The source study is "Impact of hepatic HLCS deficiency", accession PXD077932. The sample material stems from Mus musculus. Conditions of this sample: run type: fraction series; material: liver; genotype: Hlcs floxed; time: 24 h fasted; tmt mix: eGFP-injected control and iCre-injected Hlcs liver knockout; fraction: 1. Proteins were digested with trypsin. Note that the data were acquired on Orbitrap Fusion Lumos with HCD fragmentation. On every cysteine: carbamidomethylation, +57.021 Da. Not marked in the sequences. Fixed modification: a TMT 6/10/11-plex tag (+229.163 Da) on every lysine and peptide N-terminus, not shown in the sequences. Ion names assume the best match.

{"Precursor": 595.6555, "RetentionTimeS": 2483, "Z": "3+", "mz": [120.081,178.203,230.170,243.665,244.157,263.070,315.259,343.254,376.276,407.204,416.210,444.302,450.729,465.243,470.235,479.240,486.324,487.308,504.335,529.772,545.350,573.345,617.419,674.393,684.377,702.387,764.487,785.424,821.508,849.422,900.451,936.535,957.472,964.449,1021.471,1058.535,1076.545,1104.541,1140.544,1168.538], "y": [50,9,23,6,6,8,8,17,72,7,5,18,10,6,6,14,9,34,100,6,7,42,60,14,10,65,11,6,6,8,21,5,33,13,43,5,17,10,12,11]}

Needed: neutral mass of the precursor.
1783.945 Da [(m/z − 1.00728) × 3].

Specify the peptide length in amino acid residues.
11 amino acid residues.

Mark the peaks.
y1 +K: 376.276
y2 +Q: 504.335
y3 +L: 617.419
y4 +F: 764.487
y5 +G: 821.508
y6 +D: 936.535
b1 +I: 343.254
b2 +T: 444.302
b3 +E: 573.345
b4 +E: 702.387
b5 +M(+15.99): 849.422
b6 +D: 964.449
b7 +G: 1021.471
b8 +F: 1168.538
y2-18: 486.324
y2-17: 487.308
y2-17^2: 244.157
b4-18: 684.377
b5-64: 785.424
b6-64: 900.451
b7-64: 957.472
b8-64: 1104.541
a1: 315.259
a3: 545.350
a4: 674.393
a8: 1140.544
internal M(+15.99)D: 263.070
F immonium: 120.081
intact tag: 230.170

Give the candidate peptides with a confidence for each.
ITEEM(+15.99)DGFLQK [0.99]

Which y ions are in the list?
y1, y2, y3, y4, y5 and y6.

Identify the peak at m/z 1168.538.
m/z 1168.538 represents b8, namely the first 8 residues (ITEEMDGF), charge 1+.